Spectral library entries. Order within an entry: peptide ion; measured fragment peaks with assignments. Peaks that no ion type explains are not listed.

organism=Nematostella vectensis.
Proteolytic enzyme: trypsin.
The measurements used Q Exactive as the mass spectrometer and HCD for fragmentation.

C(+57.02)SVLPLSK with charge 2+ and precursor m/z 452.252
• (70.066,441) "Imm-P"
• (72.081,581) "Imm-V"
• (84.081,181) "Imm-K-NH3"
• (86.097,999) "Imm-L/I"
• (129.102,315) "y1-H2O"
• (130.086,88) "y1-NH3"
• (133.043,338) "a1"
• (147.113,215) "y1"
• (183.113,114) "int(LS-H2O)"
• (185.165,130) "int(VL-CO)"
• (187.108,42) "int(SV)"
• (201.123,75) "int(LS)"
• (211.144,43) "int(LP)"
• (213.160,43) "int(VL)"
• (216.134,44) "y2-H2O"
• (217.118,639) "y2-NH3"
• (220.075,189) "a2"
• (230.060,68) "b2-H2O"
• (234.145,198) "y2"
• (248.070,103) "b2"
• (298.176,52) "int(PLS)"
• (329.128,139) "b3-H2O"
• (347.137,86) "b3"
• (444.281,414) "y4"
• (557.365,119) "y5"
• (656.435,119) "y6"
• (743.466,65) "y7"
P(correct): 99%